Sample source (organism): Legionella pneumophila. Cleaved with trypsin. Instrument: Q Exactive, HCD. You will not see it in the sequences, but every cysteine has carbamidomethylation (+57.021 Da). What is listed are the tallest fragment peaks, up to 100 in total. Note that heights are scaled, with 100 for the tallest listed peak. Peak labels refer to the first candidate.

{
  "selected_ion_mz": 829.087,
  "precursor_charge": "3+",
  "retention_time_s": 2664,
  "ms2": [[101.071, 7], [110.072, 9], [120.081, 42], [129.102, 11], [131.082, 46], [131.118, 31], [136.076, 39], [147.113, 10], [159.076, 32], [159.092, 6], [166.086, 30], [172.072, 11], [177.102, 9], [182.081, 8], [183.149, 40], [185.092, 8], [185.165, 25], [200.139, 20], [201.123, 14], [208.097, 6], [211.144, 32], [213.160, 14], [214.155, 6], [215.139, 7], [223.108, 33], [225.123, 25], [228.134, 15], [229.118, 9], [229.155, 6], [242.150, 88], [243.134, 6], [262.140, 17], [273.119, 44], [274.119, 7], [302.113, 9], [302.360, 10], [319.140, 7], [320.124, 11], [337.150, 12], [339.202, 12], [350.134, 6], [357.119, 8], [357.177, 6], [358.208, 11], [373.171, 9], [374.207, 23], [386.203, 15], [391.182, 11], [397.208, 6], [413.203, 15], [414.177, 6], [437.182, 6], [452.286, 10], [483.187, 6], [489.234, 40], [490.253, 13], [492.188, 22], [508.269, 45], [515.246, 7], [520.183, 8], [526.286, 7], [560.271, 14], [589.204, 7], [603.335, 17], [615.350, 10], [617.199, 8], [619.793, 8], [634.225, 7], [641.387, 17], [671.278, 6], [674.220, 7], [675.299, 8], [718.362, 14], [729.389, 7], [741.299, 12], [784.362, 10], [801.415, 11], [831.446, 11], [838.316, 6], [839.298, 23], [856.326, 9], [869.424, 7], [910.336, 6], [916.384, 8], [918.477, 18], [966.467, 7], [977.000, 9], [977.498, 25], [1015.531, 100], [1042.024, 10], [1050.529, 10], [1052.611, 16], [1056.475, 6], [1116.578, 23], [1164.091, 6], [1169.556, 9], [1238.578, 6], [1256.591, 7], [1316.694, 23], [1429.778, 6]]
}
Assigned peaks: 147.113 (y_1), 262.140 (y_2), 391.182 (y_3), 490.253 (y_4), 603.335 (y_5), 718.362 (y_6), 831.446 (y_7), 918.477 (y_8), 1015.531 (y_9), 508.269 (y_9++), 1116.578 (y_10), 1316.694 (y_12), 1429.778 (y_13), 1050.529 (y_18++), 1164.091 (y_20++), 159.076 (b_2), 273.119 (b_3), 386.203 (b_4), 515.246 (b_5), 1056.475 (b_9), 1169.556 (b_10), 1256.591 (b_11), 129.102 (y_1-H2O), 373.171 (y_3-H2O), 977.000 (y_17-H2O++), 977.498 (y_17-NH3++), 1042.024 (y_18-NH3++), 1238.578 (b_11-H2O), 619.793 (b_11-H2O++), 131.082 (a_2), 358.208 (a_4), 357.177 (internal NLE), 413.203 (internal PSLD), 414.177 (internal FEH), 526.286 (internal PSLDI), 101.071 (imm Q), 110.072 (imm H), 120.081 (imm F)
First choice: SANLEQFEHISLTPSLDIVEDK
Estimated confidence: 99%
Elemental formula: C109H173N27O39; Theoretical neutral mass: 2484.2384 Da; Intensity explained: 43%; Observed mass: 2484.239 Da